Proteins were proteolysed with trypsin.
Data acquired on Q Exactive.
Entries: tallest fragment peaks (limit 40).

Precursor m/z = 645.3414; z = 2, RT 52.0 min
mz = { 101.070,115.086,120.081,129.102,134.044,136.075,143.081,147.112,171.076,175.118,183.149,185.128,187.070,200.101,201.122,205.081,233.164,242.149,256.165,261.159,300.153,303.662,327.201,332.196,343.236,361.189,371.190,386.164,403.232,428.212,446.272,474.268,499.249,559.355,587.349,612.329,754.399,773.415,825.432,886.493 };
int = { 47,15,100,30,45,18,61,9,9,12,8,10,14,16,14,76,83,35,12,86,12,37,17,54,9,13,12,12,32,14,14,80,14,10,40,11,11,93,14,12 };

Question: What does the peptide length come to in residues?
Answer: 13 residues in total.

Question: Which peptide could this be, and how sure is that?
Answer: FLAAAIADLQAAD
Match confidence: 0.99

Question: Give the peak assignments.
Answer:
Q immonium	101.070
internal-AA-CO	115.086
F immonium	120.081
y1	134.044
internal-AA	143.081
internal-LA	185.128
y2-H2O	187.070
internal-QA	200.101
y2	205.081
a2	233.164
internal-LQ	242.149
internal-LAA	256.165
b2	261.159
internal-IAD	300.153
internal-LAAA	327.201
b3	332.196
internal-AIAD	371.190
y4-H2O	386.164
b4	403.232
internal-ADLQ	428.212
a5	446.272
b5	474.268
y5-H2O	499.249
a6	559.355
b6	587.349
b8	773.415
b9	886.493

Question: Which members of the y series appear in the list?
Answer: y1 and y2.

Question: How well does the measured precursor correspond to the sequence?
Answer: Against the calculated m/z of 645.3404, the error is +1.5 ppm.